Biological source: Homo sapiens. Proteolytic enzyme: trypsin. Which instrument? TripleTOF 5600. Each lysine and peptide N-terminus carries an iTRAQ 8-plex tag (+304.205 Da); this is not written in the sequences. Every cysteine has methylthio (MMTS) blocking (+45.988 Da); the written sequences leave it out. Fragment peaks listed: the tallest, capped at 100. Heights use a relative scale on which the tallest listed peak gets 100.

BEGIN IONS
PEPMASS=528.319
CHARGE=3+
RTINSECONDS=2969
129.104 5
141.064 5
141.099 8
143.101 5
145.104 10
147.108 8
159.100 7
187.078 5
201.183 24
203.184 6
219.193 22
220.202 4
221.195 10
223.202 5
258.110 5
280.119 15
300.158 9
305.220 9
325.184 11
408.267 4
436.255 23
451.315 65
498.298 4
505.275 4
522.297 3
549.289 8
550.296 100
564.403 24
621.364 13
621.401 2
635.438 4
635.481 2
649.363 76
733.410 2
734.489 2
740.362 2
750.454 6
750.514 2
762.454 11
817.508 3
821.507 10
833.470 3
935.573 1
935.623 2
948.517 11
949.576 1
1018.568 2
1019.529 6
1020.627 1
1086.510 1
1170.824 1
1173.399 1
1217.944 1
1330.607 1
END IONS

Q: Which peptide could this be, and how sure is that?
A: MNVLADALK
Posterior probability: 0.99

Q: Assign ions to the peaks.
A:
  258.110 internal ADA
  300.158 internal LAD
  436.255 b1
  451.315 y1
  522.297 a2
  550.296 b2
  564.403 y2
  621.364 a3
  635.438 y3
  649.363 b3
  750.454 y4
  762.454 b4
  821.507 y5
  833.470 b5
  948.517 b6
  1019.529 b7

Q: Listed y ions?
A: y1, y2, y3, y4 and y5.

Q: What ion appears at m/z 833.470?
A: The identity of the m/z 833.470 peak is b5: the first 5 residues (MNVLA), charge 1+.

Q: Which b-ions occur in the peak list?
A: b1, b2, b3, b4, b5, b6 and b7.